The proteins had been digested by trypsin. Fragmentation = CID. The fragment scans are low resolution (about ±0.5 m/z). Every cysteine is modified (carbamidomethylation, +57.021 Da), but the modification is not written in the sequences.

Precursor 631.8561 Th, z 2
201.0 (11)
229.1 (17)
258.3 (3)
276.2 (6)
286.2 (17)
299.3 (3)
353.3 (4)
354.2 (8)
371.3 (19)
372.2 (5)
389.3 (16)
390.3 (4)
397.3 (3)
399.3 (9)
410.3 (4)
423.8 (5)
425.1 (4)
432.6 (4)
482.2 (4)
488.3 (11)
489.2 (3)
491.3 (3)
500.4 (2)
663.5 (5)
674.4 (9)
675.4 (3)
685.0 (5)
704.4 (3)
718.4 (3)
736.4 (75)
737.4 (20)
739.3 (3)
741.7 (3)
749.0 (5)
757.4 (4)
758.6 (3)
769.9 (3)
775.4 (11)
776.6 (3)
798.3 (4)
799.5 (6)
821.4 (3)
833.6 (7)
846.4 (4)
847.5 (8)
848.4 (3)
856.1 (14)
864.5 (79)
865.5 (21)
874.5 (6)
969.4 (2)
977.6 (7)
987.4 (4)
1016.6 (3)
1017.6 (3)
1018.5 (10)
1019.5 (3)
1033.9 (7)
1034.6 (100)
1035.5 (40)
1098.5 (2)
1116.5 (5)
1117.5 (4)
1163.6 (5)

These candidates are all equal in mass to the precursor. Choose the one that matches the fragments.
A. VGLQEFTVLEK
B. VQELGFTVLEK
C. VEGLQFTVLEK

C. The counts of b and y ions that match are 11 for A, 12 for B and 17 for C.

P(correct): 0.99
Fragment ions:
1034.6	y9
864.5	y7
736.4	y6
1035.5	y9+i
865.5	y7+i
737.4	y6+i
371.3	a4 or y3-H2O
229.1	b2
286.2	b3
389.3	y3
488.3	y4
775.4	b7
201.0	a2
399.3	b4
674.4	b6
847.5	y7-NH3
977.6	y8
874.5	b8
276.2	y2
1163.6	y10
1116.5	b10
757.4	b7-H2O
390.3	y3+i
1117.5	b10+i
1017.6	y9-NH3
848.4	y7-NH3+i
489.2	y4+i
718.4	y6-H2O
1016.6	y9-H2O
675.4	b6+i
1098.5	b10-H2O